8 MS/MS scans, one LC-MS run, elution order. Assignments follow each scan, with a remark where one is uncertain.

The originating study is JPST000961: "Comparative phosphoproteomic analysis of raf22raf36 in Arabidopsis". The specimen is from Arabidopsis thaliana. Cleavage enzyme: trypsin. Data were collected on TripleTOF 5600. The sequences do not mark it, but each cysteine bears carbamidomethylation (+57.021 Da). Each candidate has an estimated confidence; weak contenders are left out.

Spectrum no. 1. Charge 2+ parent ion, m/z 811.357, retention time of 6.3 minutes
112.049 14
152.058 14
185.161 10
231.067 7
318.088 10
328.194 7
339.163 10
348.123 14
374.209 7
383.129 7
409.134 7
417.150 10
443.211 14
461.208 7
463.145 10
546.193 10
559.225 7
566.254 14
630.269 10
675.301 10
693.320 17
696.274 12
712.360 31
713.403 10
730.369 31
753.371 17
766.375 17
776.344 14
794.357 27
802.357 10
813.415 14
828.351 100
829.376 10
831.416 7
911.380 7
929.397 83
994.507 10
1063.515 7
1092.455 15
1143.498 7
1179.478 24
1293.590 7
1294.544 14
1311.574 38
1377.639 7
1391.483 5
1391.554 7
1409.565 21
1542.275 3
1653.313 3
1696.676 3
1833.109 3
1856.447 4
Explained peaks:
828.35,y8
929.40,y9
1092.46,y10
1179.48,y11
1294.54,y12
1409.57,y13
443.21,b4
693.32,b6
794.36,b7
1063.52,b10
374.21,y4-98
730.37,y8-98
831.42,y9-98
911.38,y9-18
1311.57,y13-98
1391.55,y13-18
696.27,y13-18(2+)
675.30,b6-18
776.34,b7-18
1377.64,b14-98
802.36,precursor-18(2+)
Best hit: LVDDSYTPTASSS(ph)AK
Posterior probability: 45%
Could also be: LVDDSYTPTASS(ph)SAK (confidence 40%); LVDDSYTPTAS(ph)SSAK (confidence 10%)
Same sequence; the site is what is uncertain.

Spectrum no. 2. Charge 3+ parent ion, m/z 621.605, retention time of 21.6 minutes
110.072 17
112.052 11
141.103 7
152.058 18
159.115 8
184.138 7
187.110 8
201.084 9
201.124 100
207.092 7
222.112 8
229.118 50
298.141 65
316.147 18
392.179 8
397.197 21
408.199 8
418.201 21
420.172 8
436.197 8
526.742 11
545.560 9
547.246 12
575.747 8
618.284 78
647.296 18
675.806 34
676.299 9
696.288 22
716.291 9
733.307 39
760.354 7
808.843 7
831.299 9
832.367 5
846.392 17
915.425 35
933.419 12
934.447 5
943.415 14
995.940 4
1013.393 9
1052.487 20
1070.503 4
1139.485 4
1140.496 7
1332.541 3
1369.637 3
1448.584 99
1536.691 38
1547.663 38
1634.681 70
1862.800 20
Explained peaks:
418.20,y3
547.25,y4
618.28,y5
733.31,y6
846.39,y7
1013.39,y8
696.29,y12(2+)
1448.58,y13
1547.66,y14
1634.68,y15
229.12,b2
316.15,b3
716.29,y6-17
915.43,y8-98
1052.49,y9-98
526.74,y9-98(2+)
1139.49,y10-98
647.30,y12-98(2+)
675.81,y13-98(2+)
1536.69,y15-98
808.84,y15-18(2+)
298.14,b3-18
201.12,a2
1862.80,precursor
110.07,imm H
Best hit: DLSVGGPSHS(ph)LDAENER
Posterior probability: 98%
Mods: phosphorylation on S10 | Share of listed intensity explained: 79%

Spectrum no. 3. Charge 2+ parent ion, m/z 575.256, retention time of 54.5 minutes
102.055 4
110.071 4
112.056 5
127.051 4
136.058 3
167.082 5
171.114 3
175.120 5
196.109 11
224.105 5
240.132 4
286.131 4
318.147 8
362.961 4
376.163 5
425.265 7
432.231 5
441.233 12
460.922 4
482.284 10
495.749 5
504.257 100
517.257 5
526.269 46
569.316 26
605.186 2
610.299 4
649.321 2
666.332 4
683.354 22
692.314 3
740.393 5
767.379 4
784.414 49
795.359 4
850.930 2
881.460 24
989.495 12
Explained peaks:
175.12,y1
425.27,y3
482.28,y4
569.32,y5
683.35,y6
784.41,y7
881.46,y8
441.23,y8(2+)
666.33,y6-17
767.38,y7-17
432.23,y8-18(2+)
526.27,precursor-98(2+)
110.07,imm H
Best hit: TS(ph)PTNSGHLR
Posterior probability: 85%
Could also be: T(ph)SPTNSGHLR (confidence 15%)
Same sequence; the site is what is uncertain.
Mods: phosphorylation on S2 | Share of listed intensity explained: 51%

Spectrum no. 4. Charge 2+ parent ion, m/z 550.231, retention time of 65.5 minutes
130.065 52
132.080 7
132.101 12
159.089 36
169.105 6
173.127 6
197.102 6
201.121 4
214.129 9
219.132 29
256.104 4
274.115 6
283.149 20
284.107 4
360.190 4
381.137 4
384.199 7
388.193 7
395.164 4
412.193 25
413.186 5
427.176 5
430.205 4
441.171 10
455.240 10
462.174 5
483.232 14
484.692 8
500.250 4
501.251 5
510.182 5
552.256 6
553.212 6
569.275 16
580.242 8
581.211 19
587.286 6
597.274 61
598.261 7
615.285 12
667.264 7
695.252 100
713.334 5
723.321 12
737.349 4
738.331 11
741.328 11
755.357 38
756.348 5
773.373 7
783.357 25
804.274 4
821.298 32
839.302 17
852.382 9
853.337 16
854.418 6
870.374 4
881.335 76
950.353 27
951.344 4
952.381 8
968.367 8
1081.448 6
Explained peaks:
132.10,y1
219.13,y2
214.13,b2
581.21,b5
695.25,b6
881.34,b7
441.17,b7(2+)
968.37,b8
484.69,b8(2+)
201.12,y2-18
197.10,b2-17
283.15,b3-98
412.19,b4-98
483.23,b5-98
597.27,b6-98
783.36,b7-98
870.37,b8-98
950.35,b8-18
951.34,b8-17
553.21,a5
667.26,a6
853.34,a7
501.25,precursor-98(2+)
159.09,imm W
Best hit: RGS(ph)EANWSL
Posterior probability: 99%
Mods: phosphorylation on S3 | Share of listed intensity explained: 58%

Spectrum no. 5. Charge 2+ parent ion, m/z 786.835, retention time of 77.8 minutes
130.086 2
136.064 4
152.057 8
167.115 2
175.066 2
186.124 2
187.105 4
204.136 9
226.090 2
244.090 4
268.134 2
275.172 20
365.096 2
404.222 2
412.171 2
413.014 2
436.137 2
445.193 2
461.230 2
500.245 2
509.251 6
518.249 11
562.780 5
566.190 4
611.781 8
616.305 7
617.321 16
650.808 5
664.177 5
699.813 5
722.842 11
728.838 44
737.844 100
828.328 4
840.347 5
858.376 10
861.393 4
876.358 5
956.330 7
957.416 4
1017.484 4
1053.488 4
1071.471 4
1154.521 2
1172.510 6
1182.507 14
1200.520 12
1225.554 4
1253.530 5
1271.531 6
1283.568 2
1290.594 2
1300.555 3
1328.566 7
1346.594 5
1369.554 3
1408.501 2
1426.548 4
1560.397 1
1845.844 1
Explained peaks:
204.14,y2
275.17,y3
404.22,y4
461.23,y5
518.25,y6
617.32,y7
861.39,y9
1017.48,y10
509.25,y10(2+)
616.31,y12(2+)
956.33,b8
1369.55,b13
1426.55,b14
130.09,y1-17
186.12,y2-18
187.11,y2-17
500.25,y6-18
650.81,y13-98(2+)
244.09,b3-98
858.38,b8-98
957.42,b9-98
1071.47,b11-98
1200.52,b12-98
1271.53,b13-98
1328.57,b14-98
737.84,precursor-98(2+)
Best hit: SSS(ph)VDREDVGGEAGK
Posterior probability: 90%
Could also be: S(ph)SSVDREDVGGEAGK (confidence 5%)
Same sequence; the site is what is uncertain.
Mods: phosphorylation on S3 | Share of listed intensity explained: 59%

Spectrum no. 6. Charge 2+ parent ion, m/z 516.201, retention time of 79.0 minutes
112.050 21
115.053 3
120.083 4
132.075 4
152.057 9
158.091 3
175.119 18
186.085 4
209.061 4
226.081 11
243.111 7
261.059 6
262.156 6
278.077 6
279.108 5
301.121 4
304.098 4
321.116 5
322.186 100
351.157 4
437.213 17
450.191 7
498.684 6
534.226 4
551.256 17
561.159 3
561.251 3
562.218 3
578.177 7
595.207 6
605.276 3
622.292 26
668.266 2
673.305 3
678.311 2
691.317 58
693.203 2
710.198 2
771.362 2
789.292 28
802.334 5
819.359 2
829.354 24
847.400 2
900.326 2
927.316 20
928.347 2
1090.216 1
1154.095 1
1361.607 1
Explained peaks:
175.12,y1
322.19,y2
437.21,y3
551.26,y4
622.29,y5
789.29,y6
243.11,b2
158.09,y1-17
534.23,y4-17
691.32,y6-98
900.33,y7-17
226.08,b2-17
186.09,int. AN
120.08,imm F
Best hit: NQS(ph)ANDFR
Posterior probability: 99%
Mods: phosphorylation on S3 | Share of listed intensity explained: 61%

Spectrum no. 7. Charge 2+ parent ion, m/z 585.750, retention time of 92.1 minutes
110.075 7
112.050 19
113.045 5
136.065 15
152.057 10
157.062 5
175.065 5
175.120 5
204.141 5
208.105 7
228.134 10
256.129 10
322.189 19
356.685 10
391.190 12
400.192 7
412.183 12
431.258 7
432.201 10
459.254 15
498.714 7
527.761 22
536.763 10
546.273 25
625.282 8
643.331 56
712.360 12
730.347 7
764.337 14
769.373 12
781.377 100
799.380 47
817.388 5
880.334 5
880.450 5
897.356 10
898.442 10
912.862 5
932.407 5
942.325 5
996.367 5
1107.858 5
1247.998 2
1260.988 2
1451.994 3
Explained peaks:
175.12,y1
322.19,y2
459.25,y3
546.27,y4
643.33,y5
897.36,y7
498.71,y8(2+)
996.37,b9
712.36,y6-98
356.69,y6-98(2+)
799.38,y7-98
880.33,y7-17
400.19,y7-98(2+)
898.44,y8-98
157.06,b2-18
256.13,b3-18
536.76,precursor-98(2+)
Best hit: SSVSS(ph)PSHFR
Posterior probability: 99%
Mods: phosphorylation on S5 | Share of listed intensity explained: 44%

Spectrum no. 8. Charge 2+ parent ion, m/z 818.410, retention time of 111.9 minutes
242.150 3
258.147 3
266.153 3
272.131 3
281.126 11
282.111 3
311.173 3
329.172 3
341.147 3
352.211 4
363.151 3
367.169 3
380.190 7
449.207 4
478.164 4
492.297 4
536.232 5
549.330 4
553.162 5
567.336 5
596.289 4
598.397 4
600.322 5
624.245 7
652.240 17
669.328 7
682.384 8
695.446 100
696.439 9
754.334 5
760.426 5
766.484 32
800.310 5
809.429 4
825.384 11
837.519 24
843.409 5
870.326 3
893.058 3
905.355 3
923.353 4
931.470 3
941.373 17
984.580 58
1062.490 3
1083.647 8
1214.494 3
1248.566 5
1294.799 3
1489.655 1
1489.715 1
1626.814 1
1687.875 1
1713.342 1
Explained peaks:
598.40,y5
695.45,y6
766.48,y7
837.52,y8
984.58,y9
1083.65,y10
553.16,b5
652.24,b6
870.33,b8
941.37,b9
1248.57,b12
1489.72,b14
258.15,y2-17
682.38,y13-98(2+)
341.15,b4-98
843.41,b9-98
923.35,b9-18
242.15,int. LQ
311.17,int. PNV
Best hit: SSS(ph)PNVFAAPPILQK
Posterior probability: 95%
Mods: phosphorylation on S3 | Share of listed intensity explained: 67%